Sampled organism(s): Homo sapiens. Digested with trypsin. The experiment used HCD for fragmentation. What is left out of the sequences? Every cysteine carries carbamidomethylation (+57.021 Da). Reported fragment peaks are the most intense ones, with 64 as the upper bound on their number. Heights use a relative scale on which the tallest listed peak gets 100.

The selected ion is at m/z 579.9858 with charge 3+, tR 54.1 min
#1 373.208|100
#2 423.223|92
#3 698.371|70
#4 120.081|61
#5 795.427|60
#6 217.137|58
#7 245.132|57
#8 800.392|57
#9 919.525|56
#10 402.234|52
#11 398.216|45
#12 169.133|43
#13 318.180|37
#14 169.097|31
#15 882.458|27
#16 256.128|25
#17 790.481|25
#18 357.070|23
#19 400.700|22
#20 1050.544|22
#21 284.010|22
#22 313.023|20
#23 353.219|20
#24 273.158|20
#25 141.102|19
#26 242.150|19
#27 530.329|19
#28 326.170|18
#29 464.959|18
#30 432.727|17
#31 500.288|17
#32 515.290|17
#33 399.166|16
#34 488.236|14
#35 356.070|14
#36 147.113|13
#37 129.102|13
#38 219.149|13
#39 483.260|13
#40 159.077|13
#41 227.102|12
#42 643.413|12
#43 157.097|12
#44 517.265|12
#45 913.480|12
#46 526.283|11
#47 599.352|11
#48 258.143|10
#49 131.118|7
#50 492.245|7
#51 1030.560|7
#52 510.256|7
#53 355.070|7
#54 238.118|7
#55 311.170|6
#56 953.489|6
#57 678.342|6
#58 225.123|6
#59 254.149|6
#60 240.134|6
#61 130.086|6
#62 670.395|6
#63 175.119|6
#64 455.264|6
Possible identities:
1. ASIGLFVPASPPLDPEK (confidence 0.99)
Monoisotopic mass: 1736.9349 Da
Source protein: NAD-dependent protein lipoamidase sirtuin-4, mitochondrial (SIRT4, Q9Y6E7)
Protein positions: 27-43
Protein's organism: Homo sapiens
Neutral mass: 1736.936 Da
Order not shown by the fragments: A1-S2, I3-V7, P12-L13, P15-E16
Peak labels:
mz,ion
120.081,imm. F
129.102,y1-H2O+
130.086,y1-NH3+
147.113,y1+
159.077,b2+
238.118,internal-PAS-H2O
254.149,b3-H2O+
256.128,internal-PAS
258.143,y2-H2O+
311.170,b4-H2O+
318.180,internal-GLF
326.170,internal-PLD
373.208,y3+
398.216,y7++
423.223,internal-PPLD
432.727,y8-H2O++
488.236,y4+
517.265,y10-NH3++
670.395,b7-H2O+
698.371,y6+
795.427,y7+
882.458,y8+
953.489,y9+
1050.544,y10+